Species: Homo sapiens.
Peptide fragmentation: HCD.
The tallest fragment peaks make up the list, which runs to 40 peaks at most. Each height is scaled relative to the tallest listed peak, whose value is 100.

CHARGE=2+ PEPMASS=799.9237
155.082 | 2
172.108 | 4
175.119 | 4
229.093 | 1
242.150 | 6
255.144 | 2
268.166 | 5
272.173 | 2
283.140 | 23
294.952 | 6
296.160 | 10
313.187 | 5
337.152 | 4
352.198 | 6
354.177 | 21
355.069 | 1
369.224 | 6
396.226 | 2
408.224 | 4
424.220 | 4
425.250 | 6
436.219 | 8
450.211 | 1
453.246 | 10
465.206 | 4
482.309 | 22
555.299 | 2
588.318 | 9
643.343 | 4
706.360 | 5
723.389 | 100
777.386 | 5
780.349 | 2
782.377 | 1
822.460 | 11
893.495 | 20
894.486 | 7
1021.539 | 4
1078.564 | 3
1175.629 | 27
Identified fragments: {"175.12": "y1 +R", "555.30": "y5", "723.39": "y7 +PA", "822.46": "y8 +V", "893.50": "y9 +A", "1175.63": "y12 +PGQ", "588.32": "y12++", "296.16": "b3 +(-17.03)-QAL", "424.22": "b4 +Q", "777.39": "b8", "643.34": "y13-H2O++", "155.08": "a2", "268.17": "a3", "396.23": "a4", "242.15": "internal-LQ", "283.14": "internal-QPG", "313.19": "internal-ALQ", "354.18": "internal-PGQA", "450.21": "internal-PAGSH", "453.25": "internal-PGQAV"}
Best candidate: (-17.03)-QALQPGQAVPAGSHVR
Confidence: confident, 99%
PTMs: cyclisation to pyroglutamate on the N-terminus; Chemical formula: C69H111N23O21; Theoretical neutral mass: 1597.8325 Da; Explained intensity: 74%; Bond coverage: 7 of 15; From protein: Nucleotide exchange factor SIL1 (SIL1, Q9H173); Location: 77-92; Order taken from the database: Q1-L3, P5-Q7, P10-A11, G12-V15